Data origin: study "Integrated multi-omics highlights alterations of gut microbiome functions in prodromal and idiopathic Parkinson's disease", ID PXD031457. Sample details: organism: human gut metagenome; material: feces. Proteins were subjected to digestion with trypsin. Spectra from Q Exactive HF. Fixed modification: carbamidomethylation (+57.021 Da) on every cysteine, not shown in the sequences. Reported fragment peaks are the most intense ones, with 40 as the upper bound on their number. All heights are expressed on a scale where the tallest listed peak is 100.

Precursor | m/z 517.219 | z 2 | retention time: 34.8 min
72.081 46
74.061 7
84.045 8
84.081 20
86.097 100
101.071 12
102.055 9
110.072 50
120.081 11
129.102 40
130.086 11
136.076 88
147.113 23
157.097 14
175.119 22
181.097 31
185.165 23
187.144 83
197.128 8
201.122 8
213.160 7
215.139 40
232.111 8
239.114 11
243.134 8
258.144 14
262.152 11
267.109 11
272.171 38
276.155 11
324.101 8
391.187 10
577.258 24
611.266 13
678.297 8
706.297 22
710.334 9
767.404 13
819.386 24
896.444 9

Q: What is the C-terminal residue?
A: Lysine, i.e. K.

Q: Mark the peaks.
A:
* 147.113 = y(1) +K
* 276.155 = y(2) +E
* 611.266 = y(5) +GYD
* 710.334 = y(6) +V
* 324.101 = b(2) +YC
* 129.102 = y(1)-H2O
* 130.086 = y(1)-NH3
* 258.144 = y(2)-H2O
* 72.081 = V immonium
* 84.045 = E-H2O immonium
* 84.081 = K-NH3 immonium
* 102.055 = E immonium
* 136.076 = Y immonium

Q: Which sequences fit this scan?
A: YCVGYDEK [0.98]